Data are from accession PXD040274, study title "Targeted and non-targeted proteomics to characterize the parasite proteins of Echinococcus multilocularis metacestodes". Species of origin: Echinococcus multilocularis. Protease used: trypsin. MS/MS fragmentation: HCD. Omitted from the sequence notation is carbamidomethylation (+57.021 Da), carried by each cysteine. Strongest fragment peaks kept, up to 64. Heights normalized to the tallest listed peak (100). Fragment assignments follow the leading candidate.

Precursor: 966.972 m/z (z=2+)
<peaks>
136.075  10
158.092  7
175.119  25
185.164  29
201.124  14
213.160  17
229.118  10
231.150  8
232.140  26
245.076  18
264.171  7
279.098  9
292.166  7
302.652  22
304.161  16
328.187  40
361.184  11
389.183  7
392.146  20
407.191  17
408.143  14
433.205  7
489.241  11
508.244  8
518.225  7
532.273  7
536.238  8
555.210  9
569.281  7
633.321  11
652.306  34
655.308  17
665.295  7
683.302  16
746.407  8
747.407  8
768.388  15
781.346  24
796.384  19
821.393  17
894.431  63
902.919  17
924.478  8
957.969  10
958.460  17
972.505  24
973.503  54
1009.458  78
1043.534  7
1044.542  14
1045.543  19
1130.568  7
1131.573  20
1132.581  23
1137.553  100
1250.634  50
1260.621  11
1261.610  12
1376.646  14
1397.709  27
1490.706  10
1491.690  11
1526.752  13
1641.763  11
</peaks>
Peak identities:
175.119  y1 +R
232.140  y2 +G
361.184  y3 +E
489.241  y4 +Q
652.306  y5 +Y
781.346  y6 +E
894.431  y7 +L
1009.458  y8 +D
1137.553  y9 +K
569.281  y9^2
1250.634  y10 +I
1397.709  y11 +F
1526.752  y12 +E
1641.763  y13 +D
821.393  y13^2
902.919  y14^2 +Y
292.166  b2 +KY
407.191  b3 +D
536.238  b4 +E
683.302  b5 +F
796.384  b6 +I
924.478  b7 +K
158.092  y1-17
389.183  b3-18
518.225  b4-18
665.295  b5-18
264.171  a2
508.244  a4
655.308  a5
768.388  a6
957.969  precursor-18^2
958.460  precursor-17^2
201.124  int. DL-28
229.118  int. DL
245.076  int. DE
279.098  int. YD
392.146  int. DEF
408.143  int. YDE
555.210  int. YDEF
136.075  imm(Y)
Top hit: KYDEFIKDLEYQEGR
ID confidence: 0.99
Mods: none | Calculated monoisotopic mass: 1931.9265 Da | Backbone bonds with an ion: 14 of 14 | Protein: Spectrin alpha actinin (EmuJ_000151600, A0A087VZH0) | Position in protein: 206-220 | Species: Echinococcus multilocularis | Order not shown by the fragments: none